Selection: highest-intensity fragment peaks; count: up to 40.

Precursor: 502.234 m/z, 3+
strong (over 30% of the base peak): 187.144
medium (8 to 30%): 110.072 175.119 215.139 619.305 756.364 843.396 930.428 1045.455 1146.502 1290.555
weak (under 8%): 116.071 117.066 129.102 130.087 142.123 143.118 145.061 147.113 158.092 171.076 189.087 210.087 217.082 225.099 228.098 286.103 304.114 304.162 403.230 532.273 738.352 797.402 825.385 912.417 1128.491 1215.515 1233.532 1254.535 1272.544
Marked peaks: y1 +R (175.119); y2 +E (304.162); y3 +V (403.230); y4 +E (532.273); y5 +S (619.305); y6 +H (756.364); y7 +S (843.396); y8 +S (930.428); y9 +D (1045.455); y10 +T (1146.502); y11 +S (1233.532); y12 +G (1290.555); b2 +TL (215.139); y1-NH3 (158.092); y6-H2O (738.352); y7-H2O (825.385); y8-H2O (912.417); y10-H2O (1128.491); y11-H2O (1215.515); y12-H2O (1272.544); a2 (187.144); internal-GS-CO (117.066); internal-GS (145.061); internal-ST-H2O (171.076); internal-ST (189.087); internal-TD (217.082); internal-SH (225.099); internal-STD-H2O (286.103); internal-STD (304.114); imm H (110.072)
Putative IDs:
* TLGSTDSSHSEVER [near certain]
Elemental formula: C59H97N19O27 | Theoretical neutral mass: 1503.6801 Da | Protein match: Coiled-coil domain-containing protein 102A (LOC118277124, A0A2H1VGD5) | Position in protein: 225-238 | Species: Spodoptera frugiperda | Neutral mass: 1503.680 Da | Order not shown by the fragments: T1-L2

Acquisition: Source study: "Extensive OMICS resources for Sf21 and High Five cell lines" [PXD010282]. The study covers Spodoptera frugiperda and Trichoplusia ni. The sample: strain: Sf21; material: cells; extract: tryptic peptides, high pH reversed-phase prefractionated; method: MaxQuant Andromeda peak list, HCD FTMS. Proteolysis was carried out with trypsin. The software merged each recognised isotope cluster into one peak at charge 1.